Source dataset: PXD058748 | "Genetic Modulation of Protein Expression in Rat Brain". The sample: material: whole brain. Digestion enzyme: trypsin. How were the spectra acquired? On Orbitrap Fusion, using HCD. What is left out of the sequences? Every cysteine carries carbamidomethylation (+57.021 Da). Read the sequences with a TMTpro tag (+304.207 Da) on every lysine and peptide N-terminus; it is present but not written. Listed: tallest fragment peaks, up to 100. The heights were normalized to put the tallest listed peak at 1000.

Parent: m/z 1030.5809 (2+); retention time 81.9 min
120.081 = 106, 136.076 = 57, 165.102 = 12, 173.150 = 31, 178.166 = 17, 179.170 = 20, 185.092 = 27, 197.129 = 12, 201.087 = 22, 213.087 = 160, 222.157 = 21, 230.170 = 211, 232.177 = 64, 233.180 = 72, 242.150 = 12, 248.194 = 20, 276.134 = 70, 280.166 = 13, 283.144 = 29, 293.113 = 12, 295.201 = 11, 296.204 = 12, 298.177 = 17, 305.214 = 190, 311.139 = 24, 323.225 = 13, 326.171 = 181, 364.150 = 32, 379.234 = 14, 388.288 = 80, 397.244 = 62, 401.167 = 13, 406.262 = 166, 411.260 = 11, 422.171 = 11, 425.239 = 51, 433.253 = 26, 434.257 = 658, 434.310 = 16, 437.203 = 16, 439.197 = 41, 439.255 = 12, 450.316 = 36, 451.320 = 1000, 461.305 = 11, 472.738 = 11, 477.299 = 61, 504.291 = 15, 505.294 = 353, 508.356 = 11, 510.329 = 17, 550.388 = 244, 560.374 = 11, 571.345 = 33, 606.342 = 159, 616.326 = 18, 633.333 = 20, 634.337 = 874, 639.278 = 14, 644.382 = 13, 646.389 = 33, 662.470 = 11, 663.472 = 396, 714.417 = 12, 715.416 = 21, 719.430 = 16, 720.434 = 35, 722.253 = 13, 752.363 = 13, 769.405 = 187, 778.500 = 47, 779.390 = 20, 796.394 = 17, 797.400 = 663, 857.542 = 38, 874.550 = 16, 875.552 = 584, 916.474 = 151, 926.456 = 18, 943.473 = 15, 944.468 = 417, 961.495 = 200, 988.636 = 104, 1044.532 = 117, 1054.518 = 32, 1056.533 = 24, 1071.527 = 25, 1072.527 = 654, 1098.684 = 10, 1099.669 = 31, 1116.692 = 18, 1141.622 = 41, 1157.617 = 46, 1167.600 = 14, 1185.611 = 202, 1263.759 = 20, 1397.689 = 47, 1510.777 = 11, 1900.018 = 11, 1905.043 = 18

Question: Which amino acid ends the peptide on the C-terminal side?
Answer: It is lysine (K).

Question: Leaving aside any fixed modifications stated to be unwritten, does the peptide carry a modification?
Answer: No.

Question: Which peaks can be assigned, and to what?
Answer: y1+ +K (451.320), y2+ +V (550.388), y3+ +L (663.472), y4+ +D (778.500), y5+ +P (875.552), y6+ +L (988.636), y7+ +Q (1116.692), y8+ +F (1263.759), b1+ +E (434.257), b2+ +A (505.294), b3+ +E (634.337), b4+ +Y (797.400), b5+ +F (944.468), b6+ +Q (1072.527), b7+ +L (1185.611), b9+ +PD (1397.689), b10+ +L (1510.777), y5-H2O+ (857.542), y7-H2O+ (1098.684), y7-NH3+ (1099.669), b3-H2O+ (616.326), b4-H2O+ (779.390), b5-H2O+ (926.456), b6-H2O+ (1054.518), b7-H2O+ (1167.600), a1+ (406.262), a2+ (477.299), a3+ (606.342), a4+ (769.405), a5+ (916.474), a6+ (1044.532), a7+ (1157.617), int PD-CO (185.092), int AE (201.087), int PD (213.087), int QL (242.150), int FQ (276.134), int YF-CO (283.144), int EY (293.113), int YF (311.139), int LPD (326.171), int AEY (364.150), int PDLV (425.239), int YFQ (439.197), int LPDL (439.255), imm. F (120.081), imm. Y (136.076), cleaved tag (305.214)

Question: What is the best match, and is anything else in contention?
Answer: EAEYFQLPDLVK
ID confidence: very high

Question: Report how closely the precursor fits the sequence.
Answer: From the calculated m/z, 1030.5816, an error of -0.7 ppm follows.

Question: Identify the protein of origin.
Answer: Potassium channel tetramerization domain containing 16 (Kctd16, A0ABK0M5I7), residues 109 to 120.